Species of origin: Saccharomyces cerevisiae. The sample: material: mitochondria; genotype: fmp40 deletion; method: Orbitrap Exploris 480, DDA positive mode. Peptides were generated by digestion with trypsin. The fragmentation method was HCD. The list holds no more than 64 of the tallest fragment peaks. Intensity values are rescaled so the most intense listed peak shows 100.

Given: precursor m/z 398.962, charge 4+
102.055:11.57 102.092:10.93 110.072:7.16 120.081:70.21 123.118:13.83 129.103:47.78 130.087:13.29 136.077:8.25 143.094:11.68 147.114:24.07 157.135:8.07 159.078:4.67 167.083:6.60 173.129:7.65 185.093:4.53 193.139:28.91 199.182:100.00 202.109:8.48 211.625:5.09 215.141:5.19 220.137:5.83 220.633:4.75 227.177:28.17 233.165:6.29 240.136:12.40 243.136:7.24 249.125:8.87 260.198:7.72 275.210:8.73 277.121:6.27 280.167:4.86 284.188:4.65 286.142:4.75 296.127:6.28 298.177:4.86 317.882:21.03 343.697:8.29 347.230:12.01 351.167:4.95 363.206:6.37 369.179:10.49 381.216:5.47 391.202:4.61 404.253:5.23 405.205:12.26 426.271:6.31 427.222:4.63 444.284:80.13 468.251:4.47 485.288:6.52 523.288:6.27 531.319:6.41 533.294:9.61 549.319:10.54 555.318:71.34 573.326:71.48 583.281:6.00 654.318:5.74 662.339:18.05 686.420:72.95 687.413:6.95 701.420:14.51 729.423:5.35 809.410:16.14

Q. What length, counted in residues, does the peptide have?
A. 13 residues long.

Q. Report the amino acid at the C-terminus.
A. Lysine, i.e. K.

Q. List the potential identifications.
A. QKEVDALFEEEKK 0.99

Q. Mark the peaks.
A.
imm. E	102.055
imm. F	120.081
y1-H2O	129.103
y1-NH3	130.087
y1	147.114
b3-NH3++	185.093
b2-NH3	240.136
y2	275.210
int(VDA)	286.142
b3-NH3	369.179
y3	404.253
y6++	405.205
b4-NH3	468.251
y4	533.294
b5-NH3	583.281
b6-NH3	654.318
y5	662.339
y6	809.410